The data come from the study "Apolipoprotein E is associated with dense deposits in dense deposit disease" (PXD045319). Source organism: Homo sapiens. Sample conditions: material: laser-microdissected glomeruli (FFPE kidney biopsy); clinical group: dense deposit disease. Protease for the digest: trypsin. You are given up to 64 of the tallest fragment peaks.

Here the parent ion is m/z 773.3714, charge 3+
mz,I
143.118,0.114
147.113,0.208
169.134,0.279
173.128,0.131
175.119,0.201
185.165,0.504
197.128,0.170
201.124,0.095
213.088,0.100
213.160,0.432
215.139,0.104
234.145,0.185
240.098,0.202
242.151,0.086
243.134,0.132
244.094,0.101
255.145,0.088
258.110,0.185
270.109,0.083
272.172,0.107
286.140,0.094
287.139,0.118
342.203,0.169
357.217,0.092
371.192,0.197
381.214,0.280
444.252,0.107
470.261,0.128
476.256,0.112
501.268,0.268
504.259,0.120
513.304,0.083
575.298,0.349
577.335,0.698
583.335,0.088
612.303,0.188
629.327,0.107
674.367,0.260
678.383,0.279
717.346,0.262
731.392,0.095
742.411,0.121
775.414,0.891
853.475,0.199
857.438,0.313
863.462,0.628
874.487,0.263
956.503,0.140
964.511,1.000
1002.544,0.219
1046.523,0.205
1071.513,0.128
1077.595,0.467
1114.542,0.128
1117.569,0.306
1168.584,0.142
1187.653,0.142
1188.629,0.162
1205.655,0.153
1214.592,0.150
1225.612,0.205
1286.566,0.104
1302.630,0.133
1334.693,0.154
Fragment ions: y1 at 175.12 | y2 at 272.17 | y4 at 504.26 | y5 at 575.30 | y6 at 674.37 | y7 at 775.41 | y8 at 874.49 | y9 at 1002.54 | y10 at 1117.57 | y2-NH3 at 255.15
Possible peptides:
#1 RQECSIPVCGQDQVTVAMTPR 99%
PTMs: none
Chemical formula: C94H160N30O32S3
Calculated monoisotopic mass: 2317.0977 Da
Precursor error: -2.3 ppm
Bonds covered: 9 of 20
Organism: Homo sapiens
Measured neutral mass: 2317.092 Da